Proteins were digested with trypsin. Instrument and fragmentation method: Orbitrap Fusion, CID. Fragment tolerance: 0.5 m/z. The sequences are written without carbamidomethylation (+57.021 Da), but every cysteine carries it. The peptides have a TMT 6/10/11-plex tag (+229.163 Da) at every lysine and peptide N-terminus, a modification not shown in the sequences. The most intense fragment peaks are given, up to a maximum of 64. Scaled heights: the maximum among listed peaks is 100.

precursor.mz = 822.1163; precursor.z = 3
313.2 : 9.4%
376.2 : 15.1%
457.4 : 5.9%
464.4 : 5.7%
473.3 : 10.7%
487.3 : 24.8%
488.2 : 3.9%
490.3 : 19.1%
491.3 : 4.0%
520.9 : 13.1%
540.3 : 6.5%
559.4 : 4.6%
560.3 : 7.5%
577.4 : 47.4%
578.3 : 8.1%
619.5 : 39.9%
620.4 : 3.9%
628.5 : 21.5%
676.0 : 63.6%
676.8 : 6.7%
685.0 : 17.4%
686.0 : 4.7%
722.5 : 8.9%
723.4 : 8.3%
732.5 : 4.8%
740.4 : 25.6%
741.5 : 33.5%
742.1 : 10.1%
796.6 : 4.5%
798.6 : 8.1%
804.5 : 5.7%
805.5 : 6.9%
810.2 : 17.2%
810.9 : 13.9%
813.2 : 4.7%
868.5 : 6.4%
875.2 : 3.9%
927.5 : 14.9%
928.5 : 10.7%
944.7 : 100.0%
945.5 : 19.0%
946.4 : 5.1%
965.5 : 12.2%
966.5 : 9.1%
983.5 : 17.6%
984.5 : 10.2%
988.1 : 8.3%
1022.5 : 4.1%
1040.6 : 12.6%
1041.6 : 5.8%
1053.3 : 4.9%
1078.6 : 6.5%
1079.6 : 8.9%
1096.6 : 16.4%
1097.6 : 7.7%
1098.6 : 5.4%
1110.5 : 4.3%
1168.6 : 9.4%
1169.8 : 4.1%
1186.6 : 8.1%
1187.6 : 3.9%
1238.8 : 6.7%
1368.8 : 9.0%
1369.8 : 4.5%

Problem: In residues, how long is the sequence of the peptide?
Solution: Number of residues: 18.

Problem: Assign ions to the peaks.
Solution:
mz,ion
376.2,y1
490.3,y2
577.4,y3
740.4,y4
868.5,y5
983.5,y6
1096.6,y7
487.3,b3
927.5,b7
1040.6,b8
520.9,b8²⁺
1168.6,b9
628.5,b10²⁺
1368.8,b11
685.0,b11²⁺
741.5,b12²⁺
944.7,b15²⁺
988.1,b16²⁺
473.3,y2-NH3
559.4,y3-H2O
560.3,y3-NH3
722.5,y4-H2O
965.5,y6-H2O
1078.6,y7-H2O
1079.6,y7-NH3
810.2,y12-H2O²⁺
1022.5,b8-H2O
619.5,b10-H2O²⁺
676.0,b11-H2O²⁺
732.5,b12-H2O²⁺
488.2,b3 13C
491.3,y2 13C
578.3,y3 13C
928.5,b7 13C
966.5,y6-H2O 13C
984.5,y6 13C
1041.6,b8 13C
1097.6,y7 13C
1169.8,b9 13C
1369.8,b11 13C

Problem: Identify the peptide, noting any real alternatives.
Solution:
- SGIPDEVLQSILDQYSNK	99%

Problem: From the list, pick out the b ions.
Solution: b3, b7, b8, b9, b10, b11, b12, b15 and b16.

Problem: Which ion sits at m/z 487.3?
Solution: m/z 487.3, ion b3, the first 3 residues (SGI), charge 1+.

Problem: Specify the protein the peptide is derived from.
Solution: Zinc finger protein 281 (ZNF281, Q9Y2X9), residues 600 to 617.